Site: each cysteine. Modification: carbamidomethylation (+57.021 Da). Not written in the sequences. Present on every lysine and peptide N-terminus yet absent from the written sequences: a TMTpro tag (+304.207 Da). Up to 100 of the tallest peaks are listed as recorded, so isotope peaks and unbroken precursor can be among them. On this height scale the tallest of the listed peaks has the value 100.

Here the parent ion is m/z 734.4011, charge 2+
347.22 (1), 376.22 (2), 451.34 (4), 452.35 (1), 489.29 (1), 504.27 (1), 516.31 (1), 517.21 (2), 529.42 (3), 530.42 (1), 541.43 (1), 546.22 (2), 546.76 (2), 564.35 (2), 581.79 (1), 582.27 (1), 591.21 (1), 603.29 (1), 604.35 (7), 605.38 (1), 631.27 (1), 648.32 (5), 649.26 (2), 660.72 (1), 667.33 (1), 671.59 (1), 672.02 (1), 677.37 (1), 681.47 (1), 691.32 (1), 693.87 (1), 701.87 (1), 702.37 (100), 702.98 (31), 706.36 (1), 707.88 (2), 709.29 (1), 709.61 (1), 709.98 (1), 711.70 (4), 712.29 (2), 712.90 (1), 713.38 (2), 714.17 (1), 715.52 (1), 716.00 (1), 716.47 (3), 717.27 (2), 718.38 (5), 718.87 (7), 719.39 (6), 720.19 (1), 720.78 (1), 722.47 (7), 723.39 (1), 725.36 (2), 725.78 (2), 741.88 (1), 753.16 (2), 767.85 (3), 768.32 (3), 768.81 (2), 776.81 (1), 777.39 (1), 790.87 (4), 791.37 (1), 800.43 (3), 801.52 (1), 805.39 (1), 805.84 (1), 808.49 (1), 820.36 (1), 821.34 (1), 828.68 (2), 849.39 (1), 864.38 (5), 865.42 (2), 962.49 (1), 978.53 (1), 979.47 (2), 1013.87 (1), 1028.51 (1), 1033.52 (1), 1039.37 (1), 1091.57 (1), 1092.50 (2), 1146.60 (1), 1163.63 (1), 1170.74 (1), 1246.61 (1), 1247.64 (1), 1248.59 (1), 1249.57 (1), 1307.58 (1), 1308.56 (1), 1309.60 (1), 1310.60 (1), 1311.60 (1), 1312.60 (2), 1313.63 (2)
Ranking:
* AIDLMNALM[Oxidation]R [high, 85%]
Elemental formula: C56[13C]7H111N15[15N]2O18S2
Matched intensity: 6%
Protein match: Spermatid perinuclear RNA-binding protein (STRBP, Q96SI9)
Taxon: Homo sapiens
Observed mass: 1466.788 Da
Order not fixed by the main ion series: I2-D3, L4-R10
Matched peaks: 376.22 b1; 604.35 b3; 605.38 b3 13C; 864.38 y7; 865.42 y7 13C; 1092.50 y9

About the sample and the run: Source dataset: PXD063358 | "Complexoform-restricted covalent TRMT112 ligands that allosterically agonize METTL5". In terms of species, the sample is from Homo sapiens. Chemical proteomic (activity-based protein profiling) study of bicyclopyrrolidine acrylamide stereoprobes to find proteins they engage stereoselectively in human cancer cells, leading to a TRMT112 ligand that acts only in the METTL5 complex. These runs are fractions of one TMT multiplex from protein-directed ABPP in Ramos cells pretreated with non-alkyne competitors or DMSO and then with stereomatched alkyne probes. Conditions of this sample: strain: Ramos; material: cells; extract: streptavidin enrichment of probe-labelled proteins (protein-directed ABPP); method: TMT multiplex, MS3, Orbitrap; multiplexed conditions: DMSO or competitors FWG-1A, FWG-1B, FWG-2A, FWG-2B (50 µM, 3 h) followed by alkyne probes FWG-3A, FWG-3B, FWG-4A, FWG-4B (10 µM, 1 h); fraction: 09. Digestion enzyme: trypsin. Fragmentation used: CID. Low-resolution MS/MS; allow 0.5 m/z on fragment masses.